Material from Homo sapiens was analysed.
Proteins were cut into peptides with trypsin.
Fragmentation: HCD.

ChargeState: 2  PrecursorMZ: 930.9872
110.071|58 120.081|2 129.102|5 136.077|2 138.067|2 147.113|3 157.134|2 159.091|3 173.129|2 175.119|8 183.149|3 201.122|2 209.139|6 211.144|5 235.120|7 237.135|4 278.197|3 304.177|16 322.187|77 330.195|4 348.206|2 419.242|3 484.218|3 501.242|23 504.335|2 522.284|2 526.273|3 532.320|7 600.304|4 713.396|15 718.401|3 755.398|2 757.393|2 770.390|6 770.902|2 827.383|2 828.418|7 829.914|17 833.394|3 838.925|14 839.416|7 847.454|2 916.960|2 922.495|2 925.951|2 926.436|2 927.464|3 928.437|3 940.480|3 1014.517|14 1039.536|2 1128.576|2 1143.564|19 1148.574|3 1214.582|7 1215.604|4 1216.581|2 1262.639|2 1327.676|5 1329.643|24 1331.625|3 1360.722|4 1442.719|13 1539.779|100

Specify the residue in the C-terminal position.
Residue: arginine (R).

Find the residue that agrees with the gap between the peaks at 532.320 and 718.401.
Here the gap is 186.081, a match for tryptophan (W) with its residue mass of 186.079.

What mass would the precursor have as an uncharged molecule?
Subtract 1.00728 from the m/z and multiply the result by 2: 1859.960 Da.

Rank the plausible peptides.
ALHPLWESVDLVPGGDR
Estimated probability: 0.99

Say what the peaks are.
110.071: imm H; 157.134: a2+; 159.091: imm W; 175.119: y1+; 183.149: PL-CO internal; 211.144: PL internal; 235.120: HP internal; 304.177: b3-H2O+; 322.187: b3+; 348.206: LHP internal; 419.242: b4+; 484.218: y5-NH3+; 501.242: y5+; 532.320: b5+; 600.304: y6+; 713.396: y7+; 718.401: b6+; 770.390: y14++; 828.418: y8+; 829.914: y15-H2O++; 838.925: y15++; 847.454: b7+; 1014.517: y10+; 1143.564: y11+; 1148.574: b10+; 1329.643: y12+; 1360.722: b12+; 1442.719: y13+; 1539.779: y14+

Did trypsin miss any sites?
There are none.

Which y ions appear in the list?
y1, y5, y6, y7, y8, y10, y11, y12, y13, y14 and y15.

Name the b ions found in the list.
b3, b4, b5, b6, b7, b10 and b12.